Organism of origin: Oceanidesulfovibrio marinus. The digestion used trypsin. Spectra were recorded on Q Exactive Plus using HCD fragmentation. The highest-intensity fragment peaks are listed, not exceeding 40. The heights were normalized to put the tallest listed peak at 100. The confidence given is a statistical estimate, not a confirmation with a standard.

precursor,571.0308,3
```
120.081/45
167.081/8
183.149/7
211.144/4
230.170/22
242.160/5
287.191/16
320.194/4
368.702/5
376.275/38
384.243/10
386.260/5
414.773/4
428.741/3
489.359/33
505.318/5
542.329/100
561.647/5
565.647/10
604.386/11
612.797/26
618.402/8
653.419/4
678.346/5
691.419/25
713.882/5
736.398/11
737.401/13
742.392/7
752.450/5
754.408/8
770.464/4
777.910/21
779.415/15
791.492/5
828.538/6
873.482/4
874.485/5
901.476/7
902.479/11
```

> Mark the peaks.
y1 at 376.275, y2 at 505.318, y3 at 618.402, y5 at 828.538, y5^2 at 414.773, b1 at 287.191, b2 at 386.260, b6 at 770.464, b6-18 at 752.450, tag ion at 230.170

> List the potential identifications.
[+229.1629]-GVPISSLPIIEK[+229.1629]
Estimated confidence: very high

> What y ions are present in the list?
y1, y2, y3 and y5.